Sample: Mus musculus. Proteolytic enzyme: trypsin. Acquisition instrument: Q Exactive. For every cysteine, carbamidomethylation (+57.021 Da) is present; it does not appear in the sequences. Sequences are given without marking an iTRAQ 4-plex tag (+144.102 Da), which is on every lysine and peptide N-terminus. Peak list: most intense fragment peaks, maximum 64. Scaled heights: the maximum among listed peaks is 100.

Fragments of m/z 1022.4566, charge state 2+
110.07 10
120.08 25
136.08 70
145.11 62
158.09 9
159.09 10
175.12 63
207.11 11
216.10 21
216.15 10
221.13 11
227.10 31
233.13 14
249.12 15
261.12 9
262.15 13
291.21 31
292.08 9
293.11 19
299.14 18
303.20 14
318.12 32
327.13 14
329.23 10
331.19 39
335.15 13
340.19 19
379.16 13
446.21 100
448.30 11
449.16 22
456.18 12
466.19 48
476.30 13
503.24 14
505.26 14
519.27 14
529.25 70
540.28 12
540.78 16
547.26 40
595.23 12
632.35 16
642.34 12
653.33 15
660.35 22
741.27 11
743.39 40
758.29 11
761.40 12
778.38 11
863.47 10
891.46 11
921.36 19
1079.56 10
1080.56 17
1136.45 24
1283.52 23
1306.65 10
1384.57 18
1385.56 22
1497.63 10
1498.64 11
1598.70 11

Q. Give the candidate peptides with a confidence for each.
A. WDTLTFSQYYEMCR [99%]

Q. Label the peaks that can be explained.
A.
446.21,b2
529.25,b3-H2O
136.08,immonium Y
175.12,y1
145.11,intact tag
466.19,y3
743.39,b5-H2O
547.26,b3
331.19,b1
318.12,y2-NH3
120.08,immonium F
1136.45,y8
1283.52,y9
660.35,b4
449.16,y3-NH3
216.10,internal SQ
293.11,internal YE
921.36,y6
299.14,internal YY-CO
1384.57,y10
632.35,a4
249.12,internal TF
327.13,internal YY
303.20,a1
519.27,a3
335.15,y2
379.16,internal SQY
642.34,b4-H2O
595.23,y4
761.40,b5
456.18,internal YYE
758.29,y5
1598.70,y12
741.27,y5-NH3
221.13,internal TF-CO
159.09,immonium W
292.08,internal MC
158.09,y1-NH3